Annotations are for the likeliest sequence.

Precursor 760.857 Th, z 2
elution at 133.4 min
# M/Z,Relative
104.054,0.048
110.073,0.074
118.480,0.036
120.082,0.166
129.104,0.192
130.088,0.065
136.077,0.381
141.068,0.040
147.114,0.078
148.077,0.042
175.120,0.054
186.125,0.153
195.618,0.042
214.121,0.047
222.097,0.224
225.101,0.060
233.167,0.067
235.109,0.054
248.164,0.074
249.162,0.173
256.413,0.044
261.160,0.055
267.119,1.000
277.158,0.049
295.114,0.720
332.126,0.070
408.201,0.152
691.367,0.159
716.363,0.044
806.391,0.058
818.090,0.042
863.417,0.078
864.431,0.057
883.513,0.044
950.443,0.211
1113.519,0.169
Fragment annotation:
147.114,y1
248.164,y2
691.367,y6
806.391,y7
863.417,y8
950.443,y9
1113.519,y10
295.114,b2
408.201,b3
129.104,y1-H2O
130.088,y1-NH3
267.119,a2
249.162,internal YI-CO
277.158,internal YI
104.054,immonium M
136.077,immonium Y
ID: MYIYSGN(deam)SLQDTK
Posterior probability: 98%
Could also be: none
Mods: deamidation on N7
Elemental formula: C66H101N15O24S
Calculated mass: 1519.6865 Da
Backbone bonds with an ion: 8 of 12
Source protein: Phagosome assembly factor 1 (PHAF1, Q9BSU1)
Protein's organism: Homo sapiens
Residues whose order the peaks leave open: M1-Y2, S8-D11

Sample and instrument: Biological source: Homo sapiens. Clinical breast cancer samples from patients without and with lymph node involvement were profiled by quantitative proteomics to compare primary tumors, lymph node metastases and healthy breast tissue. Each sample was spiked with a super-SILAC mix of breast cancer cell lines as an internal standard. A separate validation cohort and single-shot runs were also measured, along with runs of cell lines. Sample conditions: material: cell line. Peptides were produced with trypsin as the protease. MS2 fragmentation method: HCD.